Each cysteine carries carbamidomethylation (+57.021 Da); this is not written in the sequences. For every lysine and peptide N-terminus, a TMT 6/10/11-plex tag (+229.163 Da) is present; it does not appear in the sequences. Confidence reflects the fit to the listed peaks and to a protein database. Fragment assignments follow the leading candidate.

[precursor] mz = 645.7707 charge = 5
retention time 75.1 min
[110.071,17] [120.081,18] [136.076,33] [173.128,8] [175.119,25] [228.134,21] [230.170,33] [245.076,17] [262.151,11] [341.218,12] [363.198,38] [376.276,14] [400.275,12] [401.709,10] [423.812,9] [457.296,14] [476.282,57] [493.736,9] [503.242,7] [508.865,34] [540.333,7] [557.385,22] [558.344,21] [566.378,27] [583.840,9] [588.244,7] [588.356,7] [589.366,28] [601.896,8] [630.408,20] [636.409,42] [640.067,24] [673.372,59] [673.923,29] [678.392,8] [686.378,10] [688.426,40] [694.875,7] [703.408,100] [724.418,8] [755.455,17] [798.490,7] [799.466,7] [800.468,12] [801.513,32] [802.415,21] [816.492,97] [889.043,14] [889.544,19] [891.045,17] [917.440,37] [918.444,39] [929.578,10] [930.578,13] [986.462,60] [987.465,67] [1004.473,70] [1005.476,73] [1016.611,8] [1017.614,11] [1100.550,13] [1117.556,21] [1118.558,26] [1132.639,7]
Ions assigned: y1 at 376.28 | y3^2 at 423.81 | y5^2 at 508.87 | y6^2 at 566.38 | y7^2 at 601.90 | y8^2 at 630.41 | y9^2 at 673.92 | y10^2 at 755.46 | b3 at 557.39 | b4 at 688.43 | b5 at 801.51 | immonium Y at 136.08 | cleaved tag at 230.17
Top hit: IITMLPSSMNAVEVYSGAN[Deamidated]GILKK [strong, 90%]
PTMs: deamidation on N19 | Mass error: +0.1 ppm | Intensity explained: 20% | From protein: 3-hydroxyisobutyrate dehydrogenase, mitochondrial (Hibadh, Q99L13) | Taxon: Mus musculus | Neutral mass: 3223.817 Da

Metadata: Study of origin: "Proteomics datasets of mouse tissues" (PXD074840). The specimen is from Mus musculus. The protein sample was treated with trypsin for digestion. Tandem mass spectra were obtained on Orbitrap Exploris 240 by means of HCD fragmentation.